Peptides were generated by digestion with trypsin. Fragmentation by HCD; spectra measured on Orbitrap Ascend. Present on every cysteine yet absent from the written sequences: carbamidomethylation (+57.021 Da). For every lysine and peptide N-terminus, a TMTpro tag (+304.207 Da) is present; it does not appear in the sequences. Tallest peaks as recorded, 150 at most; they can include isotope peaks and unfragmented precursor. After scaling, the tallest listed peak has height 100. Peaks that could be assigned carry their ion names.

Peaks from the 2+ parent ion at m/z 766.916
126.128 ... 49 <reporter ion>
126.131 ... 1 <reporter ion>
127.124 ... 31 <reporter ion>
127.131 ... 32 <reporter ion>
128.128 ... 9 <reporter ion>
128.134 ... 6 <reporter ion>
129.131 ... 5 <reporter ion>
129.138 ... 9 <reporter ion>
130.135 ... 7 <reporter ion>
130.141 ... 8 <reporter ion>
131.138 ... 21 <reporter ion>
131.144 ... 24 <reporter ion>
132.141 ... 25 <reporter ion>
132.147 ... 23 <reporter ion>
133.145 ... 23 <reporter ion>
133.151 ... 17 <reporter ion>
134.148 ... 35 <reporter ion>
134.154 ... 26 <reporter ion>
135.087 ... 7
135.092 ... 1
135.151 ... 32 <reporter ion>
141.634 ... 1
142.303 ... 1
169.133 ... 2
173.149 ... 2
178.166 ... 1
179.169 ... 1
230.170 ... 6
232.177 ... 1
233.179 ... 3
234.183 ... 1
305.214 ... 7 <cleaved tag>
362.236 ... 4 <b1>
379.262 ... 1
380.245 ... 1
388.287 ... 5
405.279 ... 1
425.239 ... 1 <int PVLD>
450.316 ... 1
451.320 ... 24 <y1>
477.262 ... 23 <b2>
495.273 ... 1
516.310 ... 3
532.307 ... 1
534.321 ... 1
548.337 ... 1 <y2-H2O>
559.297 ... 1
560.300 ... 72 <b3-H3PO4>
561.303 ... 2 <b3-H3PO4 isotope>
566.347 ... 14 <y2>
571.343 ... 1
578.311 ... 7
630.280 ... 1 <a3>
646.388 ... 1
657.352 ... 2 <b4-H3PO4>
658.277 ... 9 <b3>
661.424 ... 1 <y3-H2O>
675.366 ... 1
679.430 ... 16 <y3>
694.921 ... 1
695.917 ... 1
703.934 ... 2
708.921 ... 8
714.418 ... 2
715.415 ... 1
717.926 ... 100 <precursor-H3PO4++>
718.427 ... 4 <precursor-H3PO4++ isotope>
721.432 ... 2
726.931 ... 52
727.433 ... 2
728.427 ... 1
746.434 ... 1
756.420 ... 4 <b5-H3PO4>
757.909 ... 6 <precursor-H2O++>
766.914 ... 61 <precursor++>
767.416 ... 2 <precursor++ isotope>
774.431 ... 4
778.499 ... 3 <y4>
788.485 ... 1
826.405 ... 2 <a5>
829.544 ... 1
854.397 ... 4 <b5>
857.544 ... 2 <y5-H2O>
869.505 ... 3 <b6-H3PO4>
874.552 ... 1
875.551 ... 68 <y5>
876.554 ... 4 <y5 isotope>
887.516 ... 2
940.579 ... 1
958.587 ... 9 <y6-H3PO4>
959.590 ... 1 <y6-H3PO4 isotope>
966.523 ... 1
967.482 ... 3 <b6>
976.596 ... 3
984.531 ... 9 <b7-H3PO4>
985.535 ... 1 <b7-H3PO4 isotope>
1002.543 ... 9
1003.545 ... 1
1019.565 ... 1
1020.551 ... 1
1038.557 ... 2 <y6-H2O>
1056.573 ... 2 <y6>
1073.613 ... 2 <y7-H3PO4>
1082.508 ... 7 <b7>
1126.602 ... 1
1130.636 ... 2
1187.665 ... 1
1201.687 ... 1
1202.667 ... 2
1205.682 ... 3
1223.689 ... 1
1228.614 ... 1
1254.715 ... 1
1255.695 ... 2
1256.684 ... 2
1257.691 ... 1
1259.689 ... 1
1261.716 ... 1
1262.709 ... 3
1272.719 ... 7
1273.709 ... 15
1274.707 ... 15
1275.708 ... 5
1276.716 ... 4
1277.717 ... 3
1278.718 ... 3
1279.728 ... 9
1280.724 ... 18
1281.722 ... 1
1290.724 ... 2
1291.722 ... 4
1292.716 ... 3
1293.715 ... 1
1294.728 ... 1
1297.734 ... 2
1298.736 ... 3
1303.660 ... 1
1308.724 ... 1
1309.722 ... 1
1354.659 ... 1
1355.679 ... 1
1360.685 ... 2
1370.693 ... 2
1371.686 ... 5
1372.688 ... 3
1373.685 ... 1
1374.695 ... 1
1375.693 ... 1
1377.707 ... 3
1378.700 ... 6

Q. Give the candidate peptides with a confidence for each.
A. GDT[Phospho]PVLDK, confident

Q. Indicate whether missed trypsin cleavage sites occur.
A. None.

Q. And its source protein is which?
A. C-Jun-amino-terminal kinase-interacting protein 3 (MAPK8IP3, Q9UPT6), residues 866 to 873.

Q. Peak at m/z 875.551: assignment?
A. m/z 875.551 is labelled y5, which refers to the last 5 residues (PVLDK), charge 1+.